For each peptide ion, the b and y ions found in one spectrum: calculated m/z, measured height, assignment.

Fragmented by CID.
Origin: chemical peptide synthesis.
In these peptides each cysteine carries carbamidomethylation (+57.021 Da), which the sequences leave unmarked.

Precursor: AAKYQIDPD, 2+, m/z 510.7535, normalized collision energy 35
231.0975[78%] [y2+]
271.1765[4%] [b3+]
346.1245[46%] [y3+]
395.7083[2%] [b7++]
434.2398[4%] [b4+]
439.7163[1%] [y7++]
444.2347[5%] [b8++]
459.2086[9%] [y4+]
475.2349[3%] [y8++]
562.2984[13%] [b5+]
587.2672[2%] [y5+]
675.3824[50%] [b6+]
750.3304[15%] [y6+]
790.4094[100%] [b7+]
878.4254[9%] [y7+]

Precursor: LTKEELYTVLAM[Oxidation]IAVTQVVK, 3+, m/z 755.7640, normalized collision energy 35
246.1812[7%] [y2+]
343.2340[2%] [b3+]
345.2496[10%] [y3+]
372.7343[2%] [y7++]
429.2764[2%] [y8++]
439.2369[1%] [b7++]
472.2766[2%] [b4+]
473.3082[40%] [y4+]
489.7608[3%] [b8++]
502.7941[9%] [y9++]
538.3126[8%] [y10++]
539.2950[10%] [b9++]
574.3559[68%] [y5+]
594.8547[11%] [y11++]
595.8370[7%] [b10++]
601.3192[9%] [b5+]
631.3555[14%] [b11++]
644.3889[7%] [y12++]
673.4243[76%] [y6+]
694.9127[8%] [y13++]
704.8732[29%] [b12++]
714.4033[13%] [b6+]
744.4614[100%] [y7+]
776.4444[3%] [y14++]
796.9338[13%] [b14++]
832.9864[7%] [y15++]
846.4681[28%] [b15++]
857.5455[36%] [y8+]
877.4666[18%] [b7+]
896.9919[17%] [b16++]
897.5077[16%] [y16++]
961.0212[16%] [b17++]
962.0290[17%] [y17++]
978.5142[16%] [b8+]
1004.5809[36%] [y9+]
1010.5554[33%] [b18++]
1026.0765[5%] [y18++]
1060.0896[69%] [b19++]
1075.6180[24%] [y10+]
1076.6003[13%] [y19++]
1077.5826[21%] [b9+]
1188.7020[8%] [y11+]
1190.6667[12%] [b10+]
1261.7039[7%] [b11+]
1287.7705[1%] [y12+]
1408.7393[3%] [b12+]

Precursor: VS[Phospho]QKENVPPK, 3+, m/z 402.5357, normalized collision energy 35
147.1128[5%] [y1+]
171.1128[2%] [y3++]
220.6470[1%] [y4++]
244.1656[4%] [y2+]
262.1174[2%] [b4++]
267.0740[3%] [b2+]
277.6685[2%] [y5++]
326.6387[3%] [b5++]
341.2183[56%] [y3+]
342.1898[10%] [y6++]
383.6602[100%] [b6++]
395.1326[9%] [b3+]
433.1944[10%] [b7++]
440.2867[5%] [y4+]
470.2665[11%] [y8++]
481.7208[6%] [b8++]
523.2276[3%] [b4+]
530.2472[5%] [b9++]
554.3297[18%] [y5+]
766.3131[4%] [b6+]

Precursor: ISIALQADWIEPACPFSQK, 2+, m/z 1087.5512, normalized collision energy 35
362.2034[2%] [y3+]
385.2445[2%] [b4+]
498.3286[2%] [b5+]
532.2475[1%] [y9++]
588.7896[2%] [y10++]
606.3246[21%] [y5+]
626.3872[2%] [b6+]
681.8292[6%] [y11++]
697.4243[2%] [b7+]
739.3427[3%] [y12++]
766.3552[10%] [y6+]
774.8612[1%] [y13++]
812.4512[7%] [b8+]
837.3923[2%] [y7+]
838.8905[2%] [y14++]
895.4326[4%] [y15++]
930.9511[2%] [y16++]
934.4451[100%] [y8+]
987.4931[3%] [y17++]
998.5306[11%] [b9+]
1031.0092[5%] [y18++]
1063.4877[56%] [y9+]
1111.6146[10%] [b10+]
1176.5718[22%] [y10+]
1240.6572[23%] [b11+]
1362.6511[13%] [y11+]
1408.7471[5%] [b13+]
1477.6780[12%] [y12+]
1548.7151[10%] [y13+]
1568.7777[10%] [b14+]
1676.7737[3%] [y14+]
1789.8578[1%] [y15+]
1812.8989[2%] [b16+]

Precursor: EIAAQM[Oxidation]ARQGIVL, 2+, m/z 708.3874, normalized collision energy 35
231.1703[5%] [y2+]
385.2082[1%] [b4+]
508.2531[2%] [b9++]
513.2667[2%] [b5+]
516.2869[1%] [y9++]
529.3344[7%] [y5+]
536.7639[27%] [b10++]
551.8055[2%] [y10++]
587.3240[9%] [y11++]
593.3058[75%] [b11++]
642.8401[100%] [b12++]
643.8661[29%] [y12++]
660.3021[4%] [b6+]
685.4355[9%] [y6+]
731.3392[2%] [b7+]
756.4727[4%] [y7+]
887.4404[7%] [b8+]
903.5081[3%] [y8+]
1015.4990[4%] [b9+]
1031.5667[4%] [y9+]
1072.5204[4%] [b10+]
1102.6038[2%] [y10+]
1173.6409[2%] [y11+]
1185.6045[19%] [b11+]

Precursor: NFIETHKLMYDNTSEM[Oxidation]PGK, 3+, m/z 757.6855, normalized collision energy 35
262.1186[13%] [b2+]
301.1870[23%] [y3+]
375.2027[22%] [b3+]
383.1760[2%] [y7++]
435.7271[1%] [b7++]
440.1975[3%] [y8++]
448.2224[9%] [y4+]
492.2691[8%] [b8++]
504.2453[5%] [b4+]
557.7893[15%] [b9++]
577.2650[7%] [y5+]
579.2426[5%] [y10++]
605.2930[3%] [b5+]
639.3210[10%] [b10++]
644.7628[13%] [y11++]
664.2971[30%] [y6+]
696.8345[44%] [b11++]
701.3049[14%] [y12++]
742.3519[5%] [b6+]
765.3447[13%] [y7+]
804.3798[4%] [b13++]
833.8818[16%] [y14++]
847.8958[2%] [b14++]
870.4468[5%] [b7+]
879.3876[31%] [y8+]
884.4056[36%] [y15++]
912.4171[9%] [b15++]
948.9269[87%] [y16++]
983.5309[6%] [b8+]
985.9348[36%] [b16++]
994.4146[20%] [y9+]
1005.4690[100%] [y17++]
1062.9719[2%] [b18++]
1079.0032[3%] [y18++]
1114.5714[6%] [b9+]
1157.4779[19%] [y10+]
1288.5184[8%] [y11+]
1392.6616[2%] [b11+]
1401.6025[4%] [y12+]

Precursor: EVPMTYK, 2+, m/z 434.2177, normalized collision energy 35
229.1183[7%] [b2+]
310.1761[4%] [y2+]
320.1622[100%] [y5++]
411.2238[9%] [y3+]
542.2643[3%] [y4+]
639.3171[30%] [y5+]

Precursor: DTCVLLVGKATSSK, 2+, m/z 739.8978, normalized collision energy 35
234.1448[2%] [y2+]
321.1768[5%] [y3+]
377.1125[13%] [b3+]
422.2245[7%] [y4+]
445.7689[2%] [y9++]
476.1810[17%] [b4+]
493.2617[13%] [y5+]
502.3109[2%] [y10++]
551.8452[2%] [y11++]
589.2650[21%] [b5+]
621.3566[12%] [y6+]
623.3290[1%] [b12++]
631.8605[22%] [y12++]
678.3781[100%] [y7+]
682.3843[35%] [y13++]
702.3491[25%] [b6+]
777.4465[60%] [y8+]
801.4175[14%] [b7+]
858.4390[4%] [b8+]
890.5306[60%] [y9+]
986.5339[3%] [b9+]
1003.6146[57%] [y10+]
1057.5710[5%] [b10+]
1102.6830[12%] [y11+]
1158.6188[4%] [b11+]
1245.6508[2%] [b12+]
1262.7137[2%] [y12+]
1332.6827[1%] [b13+]

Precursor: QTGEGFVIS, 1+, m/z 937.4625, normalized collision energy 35
416.1776[8%] [b4+]
465.2708[2%] [y4+]
473.1991[2%] [b5+]
522.2922[3%] [y5+]
620.2675[13%] [b6+]
651.3348[3%] [y6+]
708.3563[15%] [y7+]
719.3359[51%] [b7+]
809.4039[3%] [y8+]
832.4199[100%] [b8+]

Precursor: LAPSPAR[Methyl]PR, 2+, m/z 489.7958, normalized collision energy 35
185.1284[4%] [b2+]
305.6928[8%] [y5++]
349.2088[1%] [y6++]
354.2136[3%] [b7++]
369.2133[1%] [b4+]
397.7352[100%] [y7++]
433.2538[14%] [y8++]
466.2660[1%] [b5+]
610.3784[6%] [y5+]
697.4104[2%] [y6+]
794.4631[6%] [y7+]

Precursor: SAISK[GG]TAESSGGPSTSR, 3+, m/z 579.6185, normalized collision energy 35
262.1510[3%] [y2+]
272.1605[8%] [b3+]
274.1454[14%] [y5++]
302.6561[5%] [y6++]
331.1668[3%] [y7++]
359.1925[5%] [b4+]
363.1987[4%] [y3+]
374.6828[8%] [y8++]
418.1989[15%] [y9++]
450.2307[5%] [y4+]
451.7325[7%] [b8++]
482.7202[6%] [y10++]
495.2485[9%] [b9++]
518.2387[7%] [y11++]
538.7646[14%] [b10++]
547.2834[36%] [y5+]
567.2753[100%] [b11++]
568.7626[19%] [y12++]
595.7860[12%] [b12++]
601.3304[8%] [b5+]
604.3049[22%] [y6+]
644.3124[1%] [b13++]
661.3264[38%] [y7+]
687.8284[3%] [b14++]
689.8315[14%] [y13++]
702.3781[5%] [b6+]
733.3475[46%] [y14++]
738.3522[6%] [b15++]
748.3584[26%] [y8+]
773.4152[5%] [b7+]
781.8683[1%] [b16++]
789.8895[32%] [y15++]
835.3904[7%] [y9+]
902.4578[10%] [b8+]
964.4330[1%] [y10+]
989.4898[3%] [b9+]
1076.5219[1%] [b10+]
1133.5433[2%] [b11+]
1190.5648[3%] [b12+]